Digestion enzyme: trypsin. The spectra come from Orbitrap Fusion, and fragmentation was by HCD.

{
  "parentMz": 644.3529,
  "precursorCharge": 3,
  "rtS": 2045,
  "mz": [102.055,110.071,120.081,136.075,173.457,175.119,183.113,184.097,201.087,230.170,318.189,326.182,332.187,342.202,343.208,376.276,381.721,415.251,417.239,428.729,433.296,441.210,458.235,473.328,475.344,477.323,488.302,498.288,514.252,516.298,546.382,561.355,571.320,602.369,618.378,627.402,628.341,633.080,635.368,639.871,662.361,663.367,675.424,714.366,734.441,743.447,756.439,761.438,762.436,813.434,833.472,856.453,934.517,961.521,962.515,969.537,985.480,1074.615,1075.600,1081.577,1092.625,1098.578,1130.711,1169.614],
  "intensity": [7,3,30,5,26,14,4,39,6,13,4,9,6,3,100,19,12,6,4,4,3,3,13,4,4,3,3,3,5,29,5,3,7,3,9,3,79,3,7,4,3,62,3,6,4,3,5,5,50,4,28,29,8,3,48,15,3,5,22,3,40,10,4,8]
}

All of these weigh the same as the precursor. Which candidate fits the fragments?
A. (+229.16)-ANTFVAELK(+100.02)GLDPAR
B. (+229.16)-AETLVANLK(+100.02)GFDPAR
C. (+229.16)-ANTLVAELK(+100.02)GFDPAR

Option A. b and y ions matched to peaks: 17 for A, 5 for B and 6 for C.

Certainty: 0.90
What each peak is: 102.055 -> imm. E | 120.081 -> imm. F | 175.119 -> y1 | 201.087 -> int AE | 230.170 -> tag ion | 326.182 -> y3-NH3 | 342.202 -> int LK(+100.02) | 343.208 -> y3 | 415.251 -> b2 | 428.729 -> y7²⁺ | 441.210 -> y4-NH3 | 458.235 -> y4 | 488.302 -> a3 | 498.288 -> b3-H2O | 514.252 -> int K(+100.02)GLD | 516.298 -> b3 | 571.320 -> y5 | 628.341 -> y6 | 635.368 -> a4 | 663.367 -> b4 | 734.441 -> a5 | 762.436 -> b5 | 833.472 -> b6 | 856.453 -> y7 | 934.517 -> a7 | 962.515 -> b7 | 969.537 -> y8 | 1075.600 -> b8 | 1098.578 -> y9 | 1169.614 -> y10